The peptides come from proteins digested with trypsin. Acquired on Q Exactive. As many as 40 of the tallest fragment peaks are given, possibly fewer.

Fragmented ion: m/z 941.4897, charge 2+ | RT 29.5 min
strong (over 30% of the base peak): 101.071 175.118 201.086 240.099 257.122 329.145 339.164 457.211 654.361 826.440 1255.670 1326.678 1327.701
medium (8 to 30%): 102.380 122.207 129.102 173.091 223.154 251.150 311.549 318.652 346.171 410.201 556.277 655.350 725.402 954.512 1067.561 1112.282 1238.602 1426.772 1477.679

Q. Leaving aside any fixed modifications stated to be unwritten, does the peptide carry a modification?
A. No.

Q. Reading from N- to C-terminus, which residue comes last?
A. Lysine (K).

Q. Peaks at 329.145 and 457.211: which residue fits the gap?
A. Gap: 128.066 | Match: glutamine (Q) | Residue mass: 128.059

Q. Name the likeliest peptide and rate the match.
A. AEQQVASTLQTAHEQLK
Estimated probability: 99%

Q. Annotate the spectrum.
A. 101.071 [imm Q]; 129.102 [y1-H2O]; 173.091 [a2]; 201.086 [b2]; 329.145 [b3]; 457.211 [b4]; 556.277 [b5]; 654.361 [y5]; 655.350 [y12-NH3^2+]; 725.402 [y6]; 826.440 [y7]; 954.512 [y8]; 1255.670 [y11]; 1326.678 [y12]; 1477.679 [b14-NH3]

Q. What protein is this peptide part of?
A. ATP synthase subunit b (atpF, P9WPV5), residues 118 to 134.